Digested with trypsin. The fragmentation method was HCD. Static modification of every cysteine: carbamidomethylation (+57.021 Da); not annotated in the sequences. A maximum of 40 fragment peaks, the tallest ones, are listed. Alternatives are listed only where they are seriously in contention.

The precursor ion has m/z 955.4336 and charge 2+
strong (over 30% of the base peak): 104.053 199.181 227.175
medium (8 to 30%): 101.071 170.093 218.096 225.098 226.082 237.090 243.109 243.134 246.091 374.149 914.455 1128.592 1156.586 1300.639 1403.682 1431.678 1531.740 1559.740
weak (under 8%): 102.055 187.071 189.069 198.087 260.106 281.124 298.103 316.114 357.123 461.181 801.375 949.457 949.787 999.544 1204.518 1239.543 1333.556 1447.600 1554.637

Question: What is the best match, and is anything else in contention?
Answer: LLEGEESRLESGMQNMS [almost certain]

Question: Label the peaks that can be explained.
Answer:
  101.07 immonium Q
  102.06 immonium E
  104.05 immonium M
  187.07 int(EG)
  189.07 int(GM)
  199.18 a2
  218.10 int(NM-CO)
  227.18 b2
  237.09 y2
  243.11 int(QN)
  243.13 int(LE)
  246.09 int(NM)
  260.11 int(MQ)
  298.10 int(EGE-H2O)
  316.11 int(EGE)
  374.15 int(MQN)
  461.18 y4-H2O
  914.46 b8
  1128.59 a10
  1156.59 b10
  1239.54 y11
  1300.64 b12
  1403.68 a13
  1431.68 b13
  1531.74 a14
  1559.74 b14

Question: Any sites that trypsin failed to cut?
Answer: 1, after R8.

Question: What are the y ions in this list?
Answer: y2 and y11.

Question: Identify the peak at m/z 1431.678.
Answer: The peak at m/z 1431.678 belongs to b13, i.e. the first 13 residues (LLEGEESRLESGM), charge 1+.